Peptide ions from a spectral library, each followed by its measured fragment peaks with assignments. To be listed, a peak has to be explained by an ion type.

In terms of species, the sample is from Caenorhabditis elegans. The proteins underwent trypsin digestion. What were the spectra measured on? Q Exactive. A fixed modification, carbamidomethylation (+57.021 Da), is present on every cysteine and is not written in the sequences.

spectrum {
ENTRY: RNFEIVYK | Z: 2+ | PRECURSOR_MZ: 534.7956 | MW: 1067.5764
(84.081 44%) <immonium K-NH3>;(86.097 83%) <immonium L/I>;(129.102 75%) <y(1)-H2O>;(136.076 100%) <immonium Y>;(147.113 65%) <y(1)>;
(292.165 8%) <y(2)-H2O>;(310.176 54%) <y(2)>;(409.241 8%) <y(3)>;(526.279 6%) <precursor-NH3 2+>;(547.262 33%) <b(4)>;
(632.350 5%) <a(5)>;(660.348 46%) <b(5)>;(731.418 32%) <a(6)>;(759.414 62%) <b(6)>;(894.472 8%) <y(7)-H2O>;
(922.471 19%) <b(7)>
}
Est. probability: 99%